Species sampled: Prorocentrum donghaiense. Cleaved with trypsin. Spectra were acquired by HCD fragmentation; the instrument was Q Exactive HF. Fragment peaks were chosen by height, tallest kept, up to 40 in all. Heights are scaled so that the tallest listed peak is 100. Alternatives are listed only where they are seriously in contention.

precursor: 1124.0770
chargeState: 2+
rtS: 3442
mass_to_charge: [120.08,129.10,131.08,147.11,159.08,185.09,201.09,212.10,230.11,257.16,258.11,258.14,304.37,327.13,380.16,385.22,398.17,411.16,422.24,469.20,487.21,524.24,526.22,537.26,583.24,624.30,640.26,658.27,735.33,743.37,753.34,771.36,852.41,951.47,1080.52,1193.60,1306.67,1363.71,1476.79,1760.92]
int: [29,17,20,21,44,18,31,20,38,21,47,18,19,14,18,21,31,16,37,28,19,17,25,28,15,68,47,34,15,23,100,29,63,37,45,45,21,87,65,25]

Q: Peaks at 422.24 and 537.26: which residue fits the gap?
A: They sit 115.02 apart, and that matches aspartate (D) (residue mass 115.03).

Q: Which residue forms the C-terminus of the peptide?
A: Lysine, K.

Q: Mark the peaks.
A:
ion	m/z
immonium F	120.08
y1-H2O	129.10
a2	131.08
y1	147.11
b2	159.08
int. AE	201.09
b3-H2O	212.10
b3	230.11
y2-H2O	257.16
int. AEG	258.11
y2-NH3	258.14
b5-H2O	398.17
y3	422.24
b6-H2O	469.20
b6	487.21
b7-H2O	526.22
y4	537.26
b8-H2O	583.24
y5	624.30
b9-H2O	640.26
b9	658.27
y6-H2O	735.33
a10	743.37
y6	753.34
b10	771.36
y7	852.41
y8	951.47
y9	1080.52
y10	1193.60
y11	1306.67
y12	1363.71
y13	1476.79
y17	1760.92

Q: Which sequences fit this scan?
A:
- SAAEGAGGGIIGLLEVVESDFQK (0.99)

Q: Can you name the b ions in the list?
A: b2, b3, b6, b9 and b10.

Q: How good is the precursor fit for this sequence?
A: The error is -1.6 ppm, given a calculated m/z of 1124.0788.

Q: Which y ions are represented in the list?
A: y1, y3, y4, y5, y6, y7, y8, y9, y10, y11, y12, y13 and y17.